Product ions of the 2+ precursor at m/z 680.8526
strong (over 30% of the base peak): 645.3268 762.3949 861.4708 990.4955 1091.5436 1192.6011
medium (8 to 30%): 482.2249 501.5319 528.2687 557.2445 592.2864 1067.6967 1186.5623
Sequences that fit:
1. APTTEVGLATAC[Propionamide]R (prob. 70%)
Measured neutral mass: 1359.691 Da
Assigned peaks:
592.2864,y5
762.3949,y7 +GL
861.4708,y8 +V
990.4955,y9 +E
1091.5436,y10 +T
1192.6011,y11 +T
645.3268,y12 2+ +P
1186.5623,b12
482.2249,b5-H2O
528.2687,PTTEV internal

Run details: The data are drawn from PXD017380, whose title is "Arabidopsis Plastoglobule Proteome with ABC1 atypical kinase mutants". Sample origin: Arabidopsis thaliana. Conditions of this sample: strain: Col-0; time: 2.5 weeks growth; medium: soil, 16 hour photoperiod. The proteins had been digested by trypsin. Instrument of acquisition: Q Exactive.